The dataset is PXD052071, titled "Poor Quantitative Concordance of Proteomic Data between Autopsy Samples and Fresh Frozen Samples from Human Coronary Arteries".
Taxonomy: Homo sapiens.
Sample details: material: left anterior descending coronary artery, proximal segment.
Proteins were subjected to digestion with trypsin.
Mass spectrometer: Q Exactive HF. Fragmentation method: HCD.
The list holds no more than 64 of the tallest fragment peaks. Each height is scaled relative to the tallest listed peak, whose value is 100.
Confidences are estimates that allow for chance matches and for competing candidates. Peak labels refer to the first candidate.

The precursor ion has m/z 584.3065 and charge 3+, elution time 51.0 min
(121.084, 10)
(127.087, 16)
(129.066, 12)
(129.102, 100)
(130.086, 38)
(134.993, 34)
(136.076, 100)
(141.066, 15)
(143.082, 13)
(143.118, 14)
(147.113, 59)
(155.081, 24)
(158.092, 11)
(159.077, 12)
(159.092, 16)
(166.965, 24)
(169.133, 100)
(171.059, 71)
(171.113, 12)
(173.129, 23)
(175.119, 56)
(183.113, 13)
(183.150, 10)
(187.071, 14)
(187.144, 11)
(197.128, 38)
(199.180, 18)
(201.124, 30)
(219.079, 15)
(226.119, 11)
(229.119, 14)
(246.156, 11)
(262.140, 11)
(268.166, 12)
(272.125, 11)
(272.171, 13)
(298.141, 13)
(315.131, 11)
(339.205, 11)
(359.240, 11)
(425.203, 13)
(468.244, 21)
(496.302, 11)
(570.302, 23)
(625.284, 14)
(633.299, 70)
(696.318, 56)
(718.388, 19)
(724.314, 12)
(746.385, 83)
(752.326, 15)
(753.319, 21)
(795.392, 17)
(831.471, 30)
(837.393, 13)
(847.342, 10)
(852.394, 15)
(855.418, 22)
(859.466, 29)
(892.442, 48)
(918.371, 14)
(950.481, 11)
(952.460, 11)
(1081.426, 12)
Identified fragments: y1 +K (147.113), y2 +D (262.140), y3 +Y (425.203), y5 +AE (625.284), y6 +A (696.318), y7 +V (795.392), y8 +P (892.442), b5 (633.299), b6 +I (746.385), b7 +I (859.466), y1-H2O (129.102), y1-NH3 (130.086), a6 (718.388), a7 (831.471), internal PVA (268.166), internal AAE (272.125), internal PVAA (339.205), internal PVAAE (468.244), imm Y (136.076)
Rank 1: FAREEIIPVAAEYDK
Confidence in the match: high, 99%
PTMs: none
Molecular formula: C80H123N19O25
Monoisotopic mass: 1749.8938 Da
Matched intensity: 46%
Protein match: Medium-chain specific acyl-CoA dehydrogenase, mitochondrial (ACADM, P11310)
Protein positions: 55-69
Organism: Homo sapiens